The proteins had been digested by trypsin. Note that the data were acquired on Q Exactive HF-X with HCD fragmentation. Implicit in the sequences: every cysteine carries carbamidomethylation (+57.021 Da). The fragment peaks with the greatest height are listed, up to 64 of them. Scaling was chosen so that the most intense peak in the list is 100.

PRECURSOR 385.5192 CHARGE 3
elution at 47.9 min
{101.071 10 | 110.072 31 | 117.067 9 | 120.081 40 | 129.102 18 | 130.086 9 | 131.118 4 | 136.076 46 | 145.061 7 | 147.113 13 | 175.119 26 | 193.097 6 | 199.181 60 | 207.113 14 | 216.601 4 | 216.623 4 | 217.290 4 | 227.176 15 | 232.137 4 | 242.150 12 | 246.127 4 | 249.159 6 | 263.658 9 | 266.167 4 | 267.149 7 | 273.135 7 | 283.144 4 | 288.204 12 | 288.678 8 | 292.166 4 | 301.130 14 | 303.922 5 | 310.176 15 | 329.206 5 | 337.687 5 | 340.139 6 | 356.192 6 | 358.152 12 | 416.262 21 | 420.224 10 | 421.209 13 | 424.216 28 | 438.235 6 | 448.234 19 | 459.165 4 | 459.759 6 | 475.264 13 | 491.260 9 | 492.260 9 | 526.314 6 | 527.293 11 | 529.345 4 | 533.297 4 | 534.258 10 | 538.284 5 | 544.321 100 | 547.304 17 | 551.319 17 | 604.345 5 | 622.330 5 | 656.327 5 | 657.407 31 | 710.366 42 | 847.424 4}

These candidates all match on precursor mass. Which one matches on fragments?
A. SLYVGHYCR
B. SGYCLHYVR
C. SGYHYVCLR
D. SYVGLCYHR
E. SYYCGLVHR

Candidate C. Matched fragment ions of the b and y series: 2 for A, 5 for B, 9 for C, 2 for D and 2 for E.

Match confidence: near certain, 99%
Ions assigned: y1 (175.119), y2 (288.204), y3 (448.234), y4 (547.304), y5 (710.366), y6 (847.424), y6^2 (424.216), y6^3 (283.144), y8^2 (534.258), b2 (145.061), a2 (117.067), GYH internal (358.152), Imm-H (110.072), Imm-Y (136.076)